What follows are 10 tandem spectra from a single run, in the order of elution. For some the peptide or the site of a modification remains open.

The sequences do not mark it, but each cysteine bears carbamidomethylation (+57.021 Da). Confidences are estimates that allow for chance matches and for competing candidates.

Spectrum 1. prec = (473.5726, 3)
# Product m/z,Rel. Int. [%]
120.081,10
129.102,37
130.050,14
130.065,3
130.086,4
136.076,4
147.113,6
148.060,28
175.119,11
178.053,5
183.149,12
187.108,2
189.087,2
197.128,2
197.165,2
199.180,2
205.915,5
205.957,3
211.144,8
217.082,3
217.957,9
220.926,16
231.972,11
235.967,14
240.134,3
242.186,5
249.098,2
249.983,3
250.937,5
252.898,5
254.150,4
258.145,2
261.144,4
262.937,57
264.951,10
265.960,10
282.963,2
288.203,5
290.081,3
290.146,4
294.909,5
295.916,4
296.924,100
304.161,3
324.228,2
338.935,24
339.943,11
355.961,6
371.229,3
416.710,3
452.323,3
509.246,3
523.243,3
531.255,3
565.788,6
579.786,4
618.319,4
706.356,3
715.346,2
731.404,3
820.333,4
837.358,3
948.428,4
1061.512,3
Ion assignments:
y1 +E: 148.060
y2 +L: 261.144
b2 +LK: 242.186
b3 +E: 371.229
b4 +C: 531.255
b6 +CE: 820.333
b7 +K: 948.428
b8^2 +P: 523.243
b9^2 +L: 579.786
y1-H2O: 130.050
Putative peptide: LKECCEKPLLE (very likely)
Mods: only the fixed ones; Chemical formula: C60H103N15O20S2; Bond coverage: 8 of 10; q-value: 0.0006

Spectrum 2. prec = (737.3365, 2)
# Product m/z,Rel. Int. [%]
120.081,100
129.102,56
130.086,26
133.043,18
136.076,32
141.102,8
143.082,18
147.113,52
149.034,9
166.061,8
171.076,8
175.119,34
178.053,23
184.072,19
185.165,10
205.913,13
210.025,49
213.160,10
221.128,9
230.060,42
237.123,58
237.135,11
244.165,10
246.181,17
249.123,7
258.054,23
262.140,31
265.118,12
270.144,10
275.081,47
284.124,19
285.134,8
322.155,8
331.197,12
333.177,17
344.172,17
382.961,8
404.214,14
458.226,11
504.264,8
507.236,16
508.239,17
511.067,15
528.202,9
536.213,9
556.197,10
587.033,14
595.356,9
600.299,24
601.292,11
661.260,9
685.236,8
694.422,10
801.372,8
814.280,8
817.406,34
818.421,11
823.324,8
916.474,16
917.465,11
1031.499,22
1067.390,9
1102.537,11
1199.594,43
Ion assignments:
y1 +K: 147.113
y2 +D: 262.140
y4 +LE: 504.264
y7 +GQQ: 817.406
y8 +V: 916.474
y9 +D: 1031.499
y10 +A: 1102.537
y11 +P: 1199.594
y11^2: 600.299
b2 +CN: 275.081
y1-H2O: 129.102
y1-NH3: 130.086
b2-NH3: 258.054
a1: 133.043
internal PAD: 284.124
Putative peptide: CNPADVGQQLEDK (near certain)
Mods: only the fixed ones; Chemical formula: C59H96N18O24S; Bond coverage: 8 of 12; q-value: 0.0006

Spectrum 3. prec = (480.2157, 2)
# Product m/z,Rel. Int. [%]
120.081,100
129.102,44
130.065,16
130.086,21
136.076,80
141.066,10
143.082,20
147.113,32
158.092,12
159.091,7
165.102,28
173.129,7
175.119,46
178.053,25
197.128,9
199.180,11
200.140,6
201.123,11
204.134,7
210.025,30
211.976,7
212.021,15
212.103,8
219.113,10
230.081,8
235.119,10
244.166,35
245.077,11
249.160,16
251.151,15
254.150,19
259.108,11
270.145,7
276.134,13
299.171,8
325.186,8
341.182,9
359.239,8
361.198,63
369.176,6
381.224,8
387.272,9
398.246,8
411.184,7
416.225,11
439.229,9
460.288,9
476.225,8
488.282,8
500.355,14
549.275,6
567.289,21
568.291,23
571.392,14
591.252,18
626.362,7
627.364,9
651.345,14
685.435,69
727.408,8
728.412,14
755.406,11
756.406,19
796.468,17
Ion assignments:
y1 +R: 175.119
y2 +W: 361.198
y3 +D: 476.225
y4 +D: 591.252
b4: 369.176
y1-NH3: 158.092
a2: 141.066
a3: 254.150
a4: 341.182
imm W: 159.091
Putative peptide: AD[-18.0106]LSDDWR (long shot); alternatively ADLS[-18.0106]DDWR (long shot)
The peaks do not settle the modification site.

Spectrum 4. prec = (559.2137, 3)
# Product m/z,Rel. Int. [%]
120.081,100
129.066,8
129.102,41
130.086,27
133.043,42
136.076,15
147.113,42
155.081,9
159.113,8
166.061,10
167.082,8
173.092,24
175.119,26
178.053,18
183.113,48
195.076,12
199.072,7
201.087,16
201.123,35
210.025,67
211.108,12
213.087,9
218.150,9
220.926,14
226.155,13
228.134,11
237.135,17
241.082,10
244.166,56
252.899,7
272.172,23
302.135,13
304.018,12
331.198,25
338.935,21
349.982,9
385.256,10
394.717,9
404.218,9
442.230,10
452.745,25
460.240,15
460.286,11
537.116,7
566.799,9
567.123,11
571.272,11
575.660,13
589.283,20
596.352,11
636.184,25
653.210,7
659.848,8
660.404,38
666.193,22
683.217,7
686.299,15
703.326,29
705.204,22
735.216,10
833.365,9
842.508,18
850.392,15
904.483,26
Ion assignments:
y1 +K: 147.113
y2 +P: 244.166
y3 +S: 331.198
y4 +E: 460.240
y5 +E: 589.283
y6 +N: 703.326
y7 +F: 850.392
b2 +AE: 201.087
b5 +SPE[+52.9115]: 567.123
b6 +V: 666.193
y1-H2O: 129.102
y1-NH3: 130.086
y2-H2O: 226.155
y4-H2O: 442.230
y5-H2O: 571.272
y6-NH3: 686.299
y7-NH3: 833.365
a2: 173.092
imm F: 120.081
imm C(cam): 133.043
Putative peptide: AESPEVCFNEESPK + an iron(III) ion in place of three protons (+52.911 Da) (site open) (very likely)

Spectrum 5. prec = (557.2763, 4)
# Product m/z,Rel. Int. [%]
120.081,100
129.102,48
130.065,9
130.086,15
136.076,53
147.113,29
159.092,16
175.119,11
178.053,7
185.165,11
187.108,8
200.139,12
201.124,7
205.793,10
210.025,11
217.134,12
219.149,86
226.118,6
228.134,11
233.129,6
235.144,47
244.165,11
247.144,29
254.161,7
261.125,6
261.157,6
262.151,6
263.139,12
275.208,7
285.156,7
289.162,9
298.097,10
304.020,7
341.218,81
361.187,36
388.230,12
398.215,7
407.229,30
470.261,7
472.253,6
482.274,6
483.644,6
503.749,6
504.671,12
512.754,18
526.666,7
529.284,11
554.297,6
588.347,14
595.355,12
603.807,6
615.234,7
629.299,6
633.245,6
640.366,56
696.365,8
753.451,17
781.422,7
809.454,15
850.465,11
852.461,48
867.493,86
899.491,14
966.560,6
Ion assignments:
y1 +K: 147.113
y2 +N: 261.157
y3 +H: 398.215
y8: 899.491
y12^2: 696.365
b2 +CH: 298.097
b5 +FTS: 633.245
y1-H2O: 129.102
y1-NH3: 130.086
b5-H2O: 615.234
imm F: 120.081
imm Y: 136.076
Putative peptide: CHFTSLSSEYLSTSLLHNK with an M+2 precursor (very likely)
Mods: only the fixed ones; Chemical formula: C97H150N26O32S; Bond coverage: 7 of 18; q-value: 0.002

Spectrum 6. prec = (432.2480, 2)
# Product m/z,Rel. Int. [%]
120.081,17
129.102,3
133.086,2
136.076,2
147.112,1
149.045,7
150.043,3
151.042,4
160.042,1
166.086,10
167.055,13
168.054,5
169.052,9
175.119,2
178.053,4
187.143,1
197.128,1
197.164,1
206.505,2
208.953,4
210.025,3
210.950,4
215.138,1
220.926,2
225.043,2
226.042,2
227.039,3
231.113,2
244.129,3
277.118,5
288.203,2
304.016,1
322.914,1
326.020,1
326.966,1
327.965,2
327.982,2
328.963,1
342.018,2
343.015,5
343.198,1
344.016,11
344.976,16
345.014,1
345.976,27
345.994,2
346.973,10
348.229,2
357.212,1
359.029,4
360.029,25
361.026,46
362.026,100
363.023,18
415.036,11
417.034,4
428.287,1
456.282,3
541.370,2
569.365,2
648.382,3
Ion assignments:
y1 +F: 166.086
b2 +KD: 244.129
b3 +V: 343.198
b4 +L: 456.282
b5 +I: 569.365
y2-H2O: 277.118
a4: 428.287
a5: 541.370
imm F: 120.081
Putative peptide: KDVLIEF (toss-up)

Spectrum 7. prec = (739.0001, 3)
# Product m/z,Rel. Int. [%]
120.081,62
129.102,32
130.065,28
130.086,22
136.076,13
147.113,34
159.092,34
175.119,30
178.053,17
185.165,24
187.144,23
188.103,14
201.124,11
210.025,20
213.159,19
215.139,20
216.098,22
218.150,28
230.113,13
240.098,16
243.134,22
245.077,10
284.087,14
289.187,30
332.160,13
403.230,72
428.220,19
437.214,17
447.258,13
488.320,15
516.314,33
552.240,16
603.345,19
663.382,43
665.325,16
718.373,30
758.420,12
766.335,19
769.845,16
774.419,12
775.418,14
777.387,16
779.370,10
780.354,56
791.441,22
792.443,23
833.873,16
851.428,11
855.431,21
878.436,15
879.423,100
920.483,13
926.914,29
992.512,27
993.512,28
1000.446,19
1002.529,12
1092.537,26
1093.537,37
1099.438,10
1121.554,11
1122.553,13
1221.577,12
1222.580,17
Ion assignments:
y1 +R: 175.119
y4 +VTL: 488.320
y5 +D: 603.345
y6 +D: 718.373
y7 +H: 855.431
y7^2: 428.220
y13^2: 769.845
y14^2 +Q: 833.873
y15^2 +W: 926.914
y16^2 +F: 1000.446
b2 +NT: 216.098
b9: 1099.438
a2: 188.103
imm F: 120.081
imm W: 159.092
Putative peptide: NTFWQGDIDNFHDDVTLR and a sodium ion in place of a proton (+21.982 Da), position not fixed by the fragments (very likely)

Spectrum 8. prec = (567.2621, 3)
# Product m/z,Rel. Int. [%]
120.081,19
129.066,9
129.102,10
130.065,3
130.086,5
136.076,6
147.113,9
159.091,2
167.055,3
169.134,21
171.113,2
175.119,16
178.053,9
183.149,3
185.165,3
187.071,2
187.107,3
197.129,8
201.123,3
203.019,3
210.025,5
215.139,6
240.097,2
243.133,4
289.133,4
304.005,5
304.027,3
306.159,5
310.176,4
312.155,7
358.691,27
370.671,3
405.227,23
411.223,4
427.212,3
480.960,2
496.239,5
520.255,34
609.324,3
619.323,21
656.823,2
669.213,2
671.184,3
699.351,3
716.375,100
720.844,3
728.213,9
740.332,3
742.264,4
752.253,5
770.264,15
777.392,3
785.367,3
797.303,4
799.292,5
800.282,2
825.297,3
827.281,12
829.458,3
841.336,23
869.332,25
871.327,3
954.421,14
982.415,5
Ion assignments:
y1 +R: 175.119
y2 +M: 306.159
y3 +V: 405.227
y4 +D: 520.255
y5 +V: 619.323
y6 +P: 716.375
y6^2: 358.691
y7 +I: 829.458
b2 +GA: 129.066
y2-NH3: 289.133
y6-NH3: 699.351
internal PV-CO: 169.134
internal PV: 197.129
internal TV: 201.123
internal PVD: 312.155
internal PVDV: 411.223
Putative peptide: GAEEMETVIPVDVMR and an aluminium ion in place of three protons (+23.958 Da), position not fixed by the fragments (very likely)

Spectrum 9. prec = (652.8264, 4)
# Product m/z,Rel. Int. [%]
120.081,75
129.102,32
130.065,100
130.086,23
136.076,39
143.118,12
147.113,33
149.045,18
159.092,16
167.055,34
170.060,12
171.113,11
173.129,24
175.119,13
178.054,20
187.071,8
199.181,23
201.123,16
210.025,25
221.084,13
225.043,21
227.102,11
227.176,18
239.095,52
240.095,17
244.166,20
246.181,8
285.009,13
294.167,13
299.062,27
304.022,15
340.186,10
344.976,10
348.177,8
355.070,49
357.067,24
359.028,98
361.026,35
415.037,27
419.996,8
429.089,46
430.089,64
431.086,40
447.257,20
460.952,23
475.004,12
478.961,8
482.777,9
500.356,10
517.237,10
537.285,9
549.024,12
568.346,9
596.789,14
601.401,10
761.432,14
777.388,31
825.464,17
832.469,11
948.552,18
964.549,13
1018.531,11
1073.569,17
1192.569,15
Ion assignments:
y1 +K: 147.113
y2 +V: 246.181
y9: 1073.569
y9^2: 537.285
b2 +LS: 201.123
b9^2: 517.237
y1-H2O: 129.102
y1-NH3: 130.086
a2: 173.129
imm F: 120.081
Putative peptide: LSQERPGVLLNQFPCENLLTVK plus an iron(III) ion in place of three protons (+52.911 Da), site not determined (toss-up)

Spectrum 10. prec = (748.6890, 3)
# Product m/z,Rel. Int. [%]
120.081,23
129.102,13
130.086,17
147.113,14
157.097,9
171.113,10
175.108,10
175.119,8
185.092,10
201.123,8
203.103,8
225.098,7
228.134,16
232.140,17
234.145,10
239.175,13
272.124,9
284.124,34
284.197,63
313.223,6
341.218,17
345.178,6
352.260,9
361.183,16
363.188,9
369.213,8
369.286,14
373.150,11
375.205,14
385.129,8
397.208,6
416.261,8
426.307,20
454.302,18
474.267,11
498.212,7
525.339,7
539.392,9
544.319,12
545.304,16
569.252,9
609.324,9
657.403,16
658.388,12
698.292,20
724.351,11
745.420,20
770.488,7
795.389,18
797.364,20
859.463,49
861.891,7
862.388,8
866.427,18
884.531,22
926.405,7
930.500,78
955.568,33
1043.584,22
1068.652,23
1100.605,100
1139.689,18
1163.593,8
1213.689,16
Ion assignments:
y1 +K: 147.113
y3 +PM: 375.205
b2 +TT: 203.103
y1-H2O: 129.102
y1-NH3: 130.086
y7-NH3: 862.388
b2-H2O: 185.092
b3-H2O: 272.124
a2: 175.108
imm F: 120.081
Putative peptide: TTSLILDTPQAADLDEFPMK, carrying a potassium ion in place of a proton (+37.956 Da) at an undetermined site (long shot)

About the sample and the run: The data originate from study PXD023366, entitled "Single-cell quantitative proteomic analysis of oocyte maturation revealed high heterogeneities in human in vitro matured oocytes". Organism(s): Homo sapiens. The sample: material: oocyte (single cell); time: metaphase II; treatment: in vivo maturation. The digestion used trypsin. Acquisition details: instrument Q Exactive HF, fragmentation HCD.